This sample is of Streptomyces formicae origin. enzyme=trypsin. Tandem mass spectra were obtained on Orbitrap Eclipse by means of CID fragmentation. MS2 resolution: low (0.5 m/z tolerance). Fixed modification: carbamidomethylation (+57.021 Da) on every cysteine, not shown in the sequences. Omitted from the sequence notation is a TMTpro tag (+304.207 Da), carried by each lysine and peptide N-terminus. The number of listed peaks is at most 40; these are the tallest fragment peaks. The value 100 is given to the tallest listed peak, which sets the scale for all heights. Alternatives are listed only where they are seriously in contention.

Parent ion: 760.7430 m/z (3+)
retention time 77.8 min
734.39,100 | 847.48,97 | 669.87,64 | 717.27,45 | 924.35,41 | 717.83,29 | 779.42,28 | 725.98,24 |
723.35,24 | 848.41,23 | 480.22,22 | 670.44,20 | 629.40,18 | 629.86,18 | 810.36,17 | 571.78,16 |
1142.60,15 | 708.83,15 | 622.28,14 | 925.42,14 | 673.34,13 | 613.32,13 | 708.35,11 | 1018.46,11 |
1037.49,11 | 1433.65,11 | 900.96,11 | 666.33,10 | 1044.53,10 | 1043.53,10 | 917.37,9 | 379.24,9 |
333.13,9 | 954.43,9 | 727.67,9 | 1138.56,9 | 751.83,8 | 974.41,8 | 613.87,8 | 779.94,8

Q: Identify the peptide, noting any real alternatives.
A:
1. AETAGIPVVTINSGGEFSAR 99%

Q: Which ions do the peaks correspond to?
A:
333.13,y3
480.22,y4
613.32,b10-H2O²⁺
622.28,b10²⁺
666.33,y6
669.87,b11-H2O²⁺
708.35,y14-H2O²⁺
717.27,y14²⁺
723.35,y7
734.39,b5
779.42,b13²⁺
810.36,y8
847.48,b6
848.41,b6 13C
900.96,b16²⁺
924.35,y9
925.42,y9 13C
974.41,b17²⁺
1018.46,b18²⁺
1037.49,y10
1043.53,b8
1044.53,b19-H2O²⁺
1138.56,y11
1142.60,b9
1433.65,y14

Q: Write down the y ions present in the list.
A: y3, y4, y6, y7, y8, y9, y10, y11 and y14.